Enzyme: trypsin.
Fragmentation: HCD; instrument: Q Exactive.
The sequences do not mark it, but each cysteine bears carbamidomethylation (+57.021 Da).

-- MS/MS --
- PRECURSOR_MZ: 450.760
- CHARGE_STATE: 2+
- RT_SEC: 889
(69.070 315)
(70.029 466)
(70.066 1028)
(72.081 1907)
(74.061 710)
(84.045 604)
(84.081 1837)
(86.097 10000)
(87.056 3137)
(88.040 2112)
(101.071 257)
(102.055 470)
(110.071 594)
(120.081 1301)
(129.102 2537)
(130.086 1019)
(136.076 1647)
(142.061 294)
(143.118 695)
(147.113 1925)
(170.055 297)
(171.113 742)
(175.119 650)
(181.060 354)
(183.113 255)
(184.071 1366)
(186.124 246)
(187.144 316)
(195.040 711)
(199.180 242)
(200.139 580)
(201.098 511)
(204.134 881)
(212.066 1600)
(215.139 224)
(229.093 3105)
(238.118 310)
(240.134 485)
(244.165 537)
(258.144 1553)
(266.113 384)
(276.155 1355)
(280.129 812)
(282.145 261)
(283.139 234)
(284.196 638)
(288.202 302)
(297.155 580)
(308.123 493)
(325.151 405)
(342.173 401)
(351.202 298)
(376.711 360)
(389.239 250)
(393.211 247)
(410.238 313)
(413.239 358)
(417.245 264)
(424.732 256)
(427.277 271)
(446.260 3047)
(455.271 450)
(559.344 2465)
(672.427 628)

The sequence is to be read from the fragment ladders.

The uncharged mass of the precursor at m/z 450.760 (2+) is 899.505 Da.

y series | from C-terminus | start H2O + H+ (19.018):
y1 147.113: +128.095 = K
y2 276.155: +129.042 = E
y3 389.239: +113.084 = L/I
y4 446.260: +57.021 = G
y5 559.344: +113.084 = L/I
y6 672.427: +113.083 = L/I
Between the last y ion and the whole peptide (MH+): 228.09 = possibly M + P, or N + N (order not shown)

b ions: N-terminus first, starting mass one proton (1.007):
b2 229.093: +228.086 = possibly M + P, or N + N (order not shown)
b3 342.173: +113.080 = L/I

So far the sequence reads (228.086 Da)LLGLEK, with masses in place of the unread parts. L stands for leucine or isoleucine, which have the same mass.

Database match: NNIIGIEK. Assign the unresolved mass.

228.086: NN, 228.086 by calculation
The peptide's calculated mass is 899.508 Da.

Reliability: secure
Peak annotations: 84.045 immonium E-H2O, 84.081 immonium K-NH3, 86.097 immonium L/I, 87.056 a1, 102.055 immonium E, 129.102 y1-H2O, 130.086 y1-NH3, 143.118 internal IG-CO, 147.113 y1, 171.113 internal IG, 201.098 a2, 212.066 b2-NH3, 229.093 b2, 258.144 y2-H2O, 276.155 y2, 284.196 internal IIG, 325.151 b3-NH3, 342.173 b3, 389.239 y3, 413.239 internal IGIE, 446.260 y4, 559.344 y5, 672.427 y6